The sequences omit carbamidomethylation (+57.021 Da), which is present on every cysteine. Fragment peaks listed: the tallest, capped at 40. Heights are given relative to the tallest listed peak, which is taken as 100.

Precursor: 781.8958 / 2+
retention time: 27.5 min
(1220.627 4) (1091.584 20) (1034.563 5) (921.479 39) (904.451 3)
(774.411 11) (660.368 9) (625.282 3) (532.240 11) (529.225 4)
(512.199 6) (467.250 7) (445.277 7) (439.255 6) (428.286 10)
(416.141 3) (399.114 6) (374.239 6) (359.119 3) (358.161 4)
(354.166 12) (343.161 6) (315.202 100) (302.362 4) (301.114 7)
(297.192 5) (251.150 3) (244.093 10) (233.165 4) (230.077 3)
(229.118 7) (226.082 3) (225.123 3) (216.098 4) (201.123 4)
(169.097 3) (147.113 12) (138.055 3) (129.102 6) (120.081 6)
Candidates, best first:
- LDNEGIFNSQANLK	99%
PTMs: none; Chemical formula: C67H107N19O24; Calculated mass: 1561.7736 Da; Precursor error: +2.2 ppm; Measured neutral mass: 1561.777 Da; Residues the ladder does not order: L1-D2, S9-Q10, N12-L13
Identified fragments: immonium F 120.081; y1-H2O+ 129.102; y1+ 147.113; a2+ 201.123; int(SQ) 216.098; int(NE-H2O) 226.082; b2+ 229.118; int(DN) 230.077; int(NE) 244.093; int(NEG) 301.114; b3+ 343.161; int(DNE) 359.119; y3+ 374.239; int(DNEG) 416.141; y4+ 445.277; b5-NH3+ 512.199; b5+ 529.225; b6-NH3+ 625.282; y6+ 660.368; y7+ 774.411; y8-NH3+ 904.451; y8+ 921.479; y9+ 1034.563; y10+ 1091.584; y11+ 1220.627

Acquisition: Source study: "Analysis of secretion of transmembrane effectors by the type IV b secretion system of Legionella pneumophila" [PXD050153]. Organism: Legionella pneumophila. Digestion of the proteins employed trypsin. How were the spectra acquired? On Q Exactive, using HCD.